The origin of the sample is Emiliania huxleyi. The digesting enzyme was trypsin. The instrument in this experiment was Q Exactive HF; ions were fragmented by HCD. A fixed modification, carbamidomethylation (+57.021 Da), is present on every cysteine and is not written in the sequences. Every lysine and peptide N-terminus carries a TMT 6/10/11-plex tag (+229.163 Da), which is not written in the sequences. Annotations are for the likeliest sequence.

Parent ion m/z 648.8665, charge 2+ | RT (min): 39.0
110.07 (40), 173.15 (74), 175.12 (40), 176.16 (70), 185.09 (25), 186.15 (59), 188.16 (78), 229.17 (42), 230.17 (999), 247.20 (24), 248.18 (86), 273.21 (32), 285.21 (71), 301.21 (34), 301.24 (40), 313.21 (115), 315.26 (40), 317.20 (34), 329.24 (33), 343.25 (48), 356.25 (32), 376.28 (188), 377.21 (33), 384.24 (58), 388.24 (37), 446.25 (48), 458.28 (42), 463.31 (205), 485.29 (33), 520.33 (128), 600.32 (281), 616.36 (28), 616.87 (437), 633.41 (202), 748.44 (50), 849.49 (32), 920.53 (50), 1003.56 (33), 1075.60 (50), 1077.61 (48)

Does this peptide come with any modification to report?
Yes. Modification entry: oxidation on M1.

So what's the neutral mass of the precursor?
Result 1295.718 Da; calc: (m/z − 1.00728) × 2.

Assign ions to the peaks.
intact tag 230.17; y1+ 376.28; b1+ 377.21; b2-CH4SO+ 384.24; y2+ 463.31; b3-CH4SO+ 485.29; y3+ 520.33; b4-CH4SO+ 600.32; p-CH4SO++ 616.87; y4+ 633.41; y5+ 748.44; y6+ 849.49; y7+ 920.53

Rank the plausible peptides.
M[Oxidation]ATDIGSK (0.99)

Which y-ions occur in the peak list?
y1, y2, y3, y4, y5, y6 and y7.

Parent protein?
Pyruvate kinase (EHUX00137_LOCUS46389, A0A7S3X5L6), residues 400 to 407; the same sequence is also encoded elsewhere (other genes: 1).

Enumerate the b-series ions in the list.
b1.